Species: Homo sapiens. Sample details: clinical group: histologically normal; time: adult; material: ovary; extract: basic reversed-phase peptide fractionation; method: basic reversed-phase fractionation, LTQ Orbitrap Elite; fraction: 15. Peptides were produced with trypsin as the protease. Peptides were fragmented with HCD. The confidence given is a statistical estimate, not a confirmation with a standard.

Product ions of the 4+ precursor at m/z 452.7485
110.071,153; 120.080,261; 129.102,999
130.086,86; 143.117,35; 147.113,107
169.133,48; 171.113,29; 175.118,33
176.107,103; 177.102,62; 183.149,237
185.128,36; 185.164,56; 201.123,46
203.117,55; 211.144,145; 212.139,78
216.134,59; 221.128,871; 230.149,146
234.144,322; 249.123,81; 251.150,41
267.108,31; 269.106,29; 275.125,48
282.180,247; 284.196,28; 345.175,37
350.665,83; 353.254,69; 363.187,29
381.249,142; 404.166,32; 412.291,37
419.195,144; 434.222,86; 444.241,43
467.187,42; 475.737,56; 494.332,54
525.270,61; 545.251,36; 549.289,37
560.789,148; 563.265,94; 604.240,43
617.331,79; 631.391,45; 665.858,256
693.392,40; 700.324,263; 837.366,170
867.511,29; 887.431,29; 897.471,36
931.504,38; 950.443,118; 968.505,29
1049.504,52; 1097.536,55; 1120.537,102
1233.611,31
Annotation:
- 147.113: y1
- 234.144: y2
- 363.187: y3
- 434.222: y4
- 563.265: y5
- 700.324: y6
- 350.665: y6(2+)
- 419.195: y7(2+)
- 475.737: y8(2+)
- 525.270: y9(2+)
- 560.789: y10(2+)
- 617.331: y11(2+)
- 665.858: y12(2+)
- 444.241: y12(3+)
- 249.123: b2
- 129.102: y1-H2O
- 130.086: y1-NH3
- 216.134: y2-H2O
- 345.175: y3-H2O
- 545.251: y5-H2O
- 221.128: a2
- 143.117: internal AV-CO
- 171.113: internal AV
- 183.149: internal PL-CO
- 185.128: internal LA
- 211.144: internal PL
- 212.139: internal TK-H2O
- 230.149: internal TK
- 251.150: internal IH
- 267.108: internal HE
- 275.125: internal HH
- 282.180: internal PLA
- 284.196: internal LAV
- 381.249: internal PLAV
- 404.166: internal HHE
- 467.187: internal HEAE
- 494.332: internal PLAVI
- 631.391: internal PLAVIH
- 110.071: Imm-H
- 120.080: Imm-F
Candidate: TFTKPLAVIHHEAESK - 99%
Chemical formula: C82H130N22O24
Calculated mass: 1806.9628 Da
Mass error: +1.1 ppm
Share of listed intensity explained: 81%
Backbone bonds with an ion: 13 of 15
From protein: Transforming growth factor beta receptor type 3 (TGFBR3, Q03167)
Measured neutral mass: 1806.965 Da
Order taken from the database: T1-F2, T3-K4